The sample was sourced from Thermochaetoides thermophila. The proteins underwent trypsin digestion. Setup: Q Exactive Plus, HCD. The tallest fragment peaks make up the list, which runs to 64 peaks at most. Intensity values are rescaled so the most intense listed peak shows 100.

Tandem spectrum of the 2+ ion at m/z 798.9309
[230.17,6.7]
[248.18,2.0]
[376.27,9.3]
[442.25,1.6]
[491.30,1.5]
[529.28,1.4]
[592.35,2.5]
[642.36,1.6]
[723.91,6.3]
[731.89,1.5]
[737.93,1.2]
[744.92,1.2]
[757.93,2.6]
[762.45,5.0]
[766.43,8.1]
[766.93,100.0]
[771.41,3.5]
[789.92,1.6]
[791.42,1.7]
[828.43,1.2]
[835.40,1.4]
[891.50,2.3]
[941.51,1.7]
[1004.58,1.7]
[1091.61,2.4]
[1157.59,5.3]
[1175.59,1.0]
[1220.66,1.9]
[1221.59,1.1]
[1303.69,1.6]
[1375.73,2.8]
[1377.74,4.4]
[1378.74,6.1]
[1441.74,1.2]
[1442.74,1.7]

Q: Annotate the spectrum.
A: y1 +K(+229.16) = 376.27 | y2 +D = 491.30 | y3 +T = 592.35 | y5 +GL = 762.45 | y6 +E = 891.50 | y7 +L = 1004.58 | y8 +S = 1091.61 | y9 +E = 1220.66 | b5 = 835.40 | b9 = 1221.59 | b2-CH4SO = 442.25 | b3-CH4SO = 529.28 | b4-CH4SO = 642.36 | b5-CH4SO = 771.41 | b6-CH4SO = 828.43 | b7-CH4SO = 941.51 | b9-CH4SO = 1157.59 | precursor-CH4SO^2 = 766.93 | precursor-H2O^2 = 789.92 | intact tag = 230.17

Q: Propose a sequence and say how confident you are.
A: (+229.16)-M(+15.99)ESLEGLTDK(+229.16)
Estimated confidence: 99%

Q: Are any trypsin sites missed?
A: None.

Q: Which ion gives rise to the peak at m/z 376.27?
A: At m/z 376.27: y1, corresponding to the last residue (K), charge 1+.

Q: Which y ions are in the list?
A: y1, y2, y3, y5, y6, y7, y8 and y9.